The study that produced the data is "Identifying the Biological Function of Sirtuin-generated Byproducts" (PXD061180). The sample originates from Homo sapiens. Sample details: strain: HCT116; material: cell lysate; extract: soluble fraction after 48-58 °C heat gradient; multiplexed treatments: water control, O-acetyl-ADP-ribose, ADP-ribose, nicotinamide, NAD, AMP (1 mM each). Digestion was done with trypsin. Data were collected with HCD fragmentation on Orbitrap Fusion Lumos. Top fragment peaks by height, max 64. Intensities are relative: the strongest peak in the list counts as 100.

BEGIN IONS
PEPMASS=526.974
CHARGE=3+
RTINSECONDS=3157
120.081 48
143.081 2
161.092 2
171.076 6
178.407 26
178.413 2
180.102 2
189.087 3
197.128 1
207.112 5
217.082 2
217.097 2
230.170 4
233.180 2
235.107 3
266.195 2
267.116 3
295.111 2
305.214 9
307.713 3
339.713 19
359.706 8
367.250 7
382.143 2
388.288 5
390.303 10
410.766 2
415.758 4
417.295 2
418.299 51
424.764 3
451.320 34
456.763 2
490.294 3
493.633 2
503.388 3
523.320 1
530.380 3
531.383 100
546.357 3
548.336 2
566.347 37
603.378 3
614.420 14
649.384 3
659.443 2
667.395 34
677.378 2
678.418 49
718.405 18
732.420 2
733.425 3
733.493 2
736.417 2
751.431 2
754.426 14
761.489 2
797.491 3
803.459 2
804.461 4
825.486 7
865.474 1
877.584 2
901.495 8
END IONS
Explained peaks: 120.08 is imm F | 161.09 is internal ST-CO | 171.08 is internal ST-H2O | 189.09 is internal ST | 207.11 is internal FS-CO | 217.08 is internal TD | 217.10 is internal FS-H2O | 235.11 is internal FS | 267.12 is internal M(ox)F-CO | 295.11 is internal M(ox)F | 305.21 is tag ion | 382.14 is internal M(ox)FS | 390.30 is a1 | 418.30 is b1 | 451.32 is y1 | 503.39 is a2 | 531.38 is b2 | 548.34 is y2-H2O | 566.35 is y2 | 614.42 is b3-CH4SO | 649.38 is y3-H2O | 667.40 is y3 | 678.42 is b3 | 736.42 is y4-H2O | 754.43 is y4 | 761.49 is b4-CH4SO | 797.49 is a4 | 825.49 is b4 | 901.50 is y5
Best hit: (tmtpro)-IIM(ox)FSTDK(tmtpro)
Confidence in the match: very strong, 99%
Next best: none
Modified residues: a TMTpro tag on the N-terminus, oxidation on M3 and a TMTpro tag on K8; Formula: C59[13C]14H121N11[15N]4O20S; Calculated monoisotopic mass: 1577.8984 Da; From protein: Eukaryotic translation initiation factor 3 subunit I (EIF3I, Q13347); Protein positions: 107-114; Protein's organism: Homo sapiens; Cleavage: one end was not made by the enzyme; Stretches of unproven order: none